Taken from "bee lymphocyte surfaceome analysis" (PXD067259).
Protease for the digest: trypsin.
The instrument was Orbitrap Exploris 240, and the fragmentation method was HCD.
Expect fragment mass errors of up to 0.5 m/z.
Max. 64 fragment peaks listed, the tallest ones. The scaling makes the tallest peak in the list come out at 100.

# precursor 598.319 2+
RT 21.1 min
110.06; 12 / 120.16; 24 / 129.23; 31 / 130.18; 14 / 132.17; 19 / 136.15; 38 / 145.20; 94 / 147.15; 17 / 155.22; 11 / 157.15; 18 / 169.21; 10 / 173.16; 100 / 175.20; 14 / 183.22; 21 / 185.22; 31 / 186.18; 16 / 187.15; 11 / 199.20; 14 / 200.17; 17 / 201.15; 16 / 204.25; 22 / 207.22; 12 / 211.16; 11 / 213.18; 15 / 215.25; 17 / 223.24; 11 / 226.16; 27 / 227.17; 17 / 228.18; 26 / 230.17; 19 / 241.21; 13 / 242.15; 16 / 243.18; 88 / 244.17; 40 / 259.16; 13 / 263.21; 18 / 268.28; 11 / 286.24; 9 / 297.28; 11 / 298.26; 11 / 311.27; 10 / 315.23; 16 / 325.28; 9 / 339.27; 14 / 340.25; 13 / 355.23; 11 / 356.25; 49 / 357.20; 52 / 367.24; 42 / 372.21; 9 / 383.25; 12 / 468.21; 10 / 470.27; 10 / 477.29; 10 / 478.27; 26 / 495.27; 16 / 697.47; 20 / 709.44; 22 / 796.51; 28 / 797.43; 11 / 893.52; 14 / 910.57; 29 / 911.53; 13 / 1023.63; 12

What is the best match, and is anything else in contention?
TALNSLTQYGK [99%]

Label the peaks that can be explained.
* 147.15 = y1
* 204.25 = y2
* 367.24 = y3
* 495.27 = y4
* 709.44 = y6
* 355.23 = y6++
* 796.51 = y7
* 910.57 = y8
* 1023.63 = y9
* 173.16 = b2
* 286.24 = b3
* 129.23 = y1-H2O
* 477.29 = y4-H2O
* 478.27 = y4-NH3
* 893.52 = y8-NH3
* 155.22 = b2-H2O
* 268.28 = b3-H2O
* 383.25 = b4-NH3
* 470.27 = b5-NH3
* 145.20 = a2
* 372.21 = a4
* 136.15 = imm(Y)
* 797.43 = y7 isotope
* 911.53 = y8 isotope

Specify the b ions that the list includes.
b2 and b3.

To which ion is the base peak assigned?
Assignment for m/z 173.16: b2, i.e. the first 2 residues (TA), charge 1+.